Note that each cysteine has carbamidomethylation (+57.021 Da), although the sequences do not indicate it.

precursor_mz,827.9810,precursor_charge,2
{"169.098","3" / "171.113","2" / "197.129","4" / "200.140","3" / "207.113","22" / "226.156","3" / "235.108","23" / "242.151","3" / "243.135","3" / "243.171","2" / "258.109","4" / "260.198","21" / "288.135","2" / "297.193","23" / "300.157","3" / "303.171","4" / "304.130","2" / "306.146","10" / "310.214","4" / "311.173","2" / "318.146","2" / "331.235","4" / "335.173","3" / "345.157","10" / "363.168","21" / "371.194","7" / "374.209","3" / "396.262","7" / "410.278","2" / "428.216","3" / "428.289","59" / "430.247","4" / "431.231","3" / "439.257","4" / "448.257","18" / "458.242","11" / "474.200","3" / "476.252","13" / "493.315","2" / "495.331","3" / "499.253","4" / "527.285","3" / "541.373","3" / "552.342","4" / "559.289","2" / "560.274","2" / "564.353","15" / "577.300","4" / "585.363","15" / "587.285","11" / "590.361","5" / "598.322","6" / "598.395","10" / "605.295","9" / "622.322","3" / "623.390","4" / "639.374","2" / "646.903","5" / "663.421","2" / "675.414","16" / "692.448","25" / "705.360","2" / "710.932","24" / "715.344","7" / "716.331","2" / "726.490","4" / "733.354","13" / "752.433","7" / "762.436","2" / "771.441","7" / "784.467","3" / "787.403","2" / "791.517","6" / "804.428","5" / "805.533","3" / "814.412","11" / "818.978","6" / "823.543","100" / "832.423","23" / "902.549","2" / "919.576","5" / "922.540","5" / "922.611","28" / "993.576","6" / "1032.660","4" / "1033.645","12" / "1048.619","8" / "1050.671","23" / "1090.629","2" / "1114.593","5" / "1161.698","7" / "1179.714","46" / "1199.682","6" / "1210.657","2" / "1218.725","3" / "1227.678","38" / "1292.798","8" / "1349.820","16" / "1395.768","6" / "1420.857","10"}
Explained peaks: 260.198 y2 +KL | 331.235 y3 +A | 428.289 y4 +P | 541.373 y5 +L | 598.395 y6 +G | 726.490 y7 +K | 823.543 y8 +P | 922.611 y9 +V | 1050.671 y10 +Q | 1179.714 y11 +E | 590.361 y11++ | 1292.798 y12 +L | 646.903 y12++ | 1349.820 y13 +G | 675.414 y13++ | 1420.857 y14 +A | 710.932 y14++ | 784.467 y15++ +F | 235.108 b2 +SF | 306.146 b3 +A | 363.168 b4 +G | 476.252 b5 +L | 605.295 b6 +E | 733.354 b7 +Q | 832.423 b8 +V | 1114.593 b11 +PKG | 1227.678 b12 +L | 1395.768 b14 +PA | 762.436 b15++ +K | 243.171 y2-NH3 | 410.278 y4-H2O | 1033.645 y10-NH3 | 1161.698 y11-H2O | 288.135 b3-H2O | 345.157 b4-H2O | 458.242 b5-H2O | 587.285 b6-H2O | 715.344 b7-H2O | 716.331 b7-NH3 | 814.412 b8-H2O | 1210.657 b12-NH3 | 207.113 a2 | 335.173 a4 | 448.257 a5 | 577.300 a6 | 705.360 a7 | 804.428 a8 | 1199.682 a12 | 818.978 precursor-H2O++ | 169.098 int PA | 171.113 int GL | 197.129 int VP | 200.140 int AK | 226.156 int PK | 242.151 int AGL | 243.135 int LE | 258.109 int EQ | 297.193 int PAK | 300.157 int GLE | 371.194 int LEQ | 396.262 int PKGL | 428.216 int GLEQ | 493.315 int PKGLP | 564.353 int PKGLPA
Top hit: SFAGLEQVPKGLPAKL - 0.99
Formula: C77H127N19O21
Calculated monoisotopic mass: 1653.9454 Da
Cleavages seen: 15 of 15
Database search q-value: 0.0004

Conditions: Species of origin: Homo sapiens. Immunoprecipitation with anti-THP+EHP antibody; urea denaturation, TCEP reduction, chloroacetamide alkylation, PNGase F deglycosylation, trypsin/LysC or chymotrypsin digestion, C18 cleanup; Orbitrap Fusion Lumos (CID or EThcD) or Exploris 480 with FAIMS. Conditions of this sample: method: Orbitrap Fusion Lumos, chymotrypsin digest, EThcD. Protein digestion was performed with chymotrypsin. These are HCD spectra.